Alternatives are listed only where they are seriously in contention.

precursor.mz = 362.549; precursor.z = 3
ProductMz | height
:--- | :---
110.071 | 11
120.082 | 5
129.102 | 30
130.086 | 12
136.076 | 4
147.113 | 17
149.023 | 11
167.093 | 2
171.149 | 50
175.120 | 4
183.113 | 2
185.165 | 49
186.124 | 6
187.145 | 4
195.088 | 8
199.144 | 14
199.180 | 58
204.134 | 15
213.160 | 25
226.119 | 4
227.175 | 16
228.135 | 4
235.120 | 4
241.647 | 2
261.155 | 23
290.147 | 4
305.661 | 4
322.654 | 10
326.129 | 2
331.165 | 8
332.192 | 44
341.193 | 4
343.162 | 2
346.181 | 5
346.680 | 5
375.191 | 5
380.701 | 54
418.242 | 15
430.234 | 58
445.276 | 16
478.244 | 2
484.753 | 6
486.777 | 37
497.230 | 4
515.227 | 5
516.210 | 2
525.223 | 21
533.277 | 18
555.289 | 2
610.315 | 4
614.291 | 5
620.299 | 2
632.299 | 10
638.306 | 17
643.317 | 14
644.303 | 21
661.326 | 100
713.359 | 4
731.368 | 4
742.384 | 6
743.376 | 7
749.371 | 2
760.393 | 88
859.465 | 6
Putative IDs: {"ILVVQDRN(deam)K": "almost certain, 99%"}
Protein match: Nucleoside diphosphate-linked moiety X motif 6 (NUDT6, P53370)
Measured neutral mass: 1084.625 Da
Stretches of unproven order: Q5-D6, R7-N8
Fragment assignments: y1 (147.113); y3 (418.242); y5 (661.326); y5^2+ (331.165); y6 (760.393); y6^2+ (380.701); y7 (859.465); y7^2+ (430.234); y8^2+ (486.777); b2 (227.175); y1-18 (129.102); y1-17 (130.086); y5-18 (643.317); y5-17 (644.303); y5-17^2+ (322.654); y6-18 (742.384); a2 (199.180); internal VV-28 (171.149); internal LV-28 (185.165); internal VV (199.144); internal LV (213.160); internal VQ (228.135); internal VQD (343.162)

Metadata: Derived from Homo sapiens. The protein sample was treated with trypsin for digestion. Precursor fragmentation: HCD.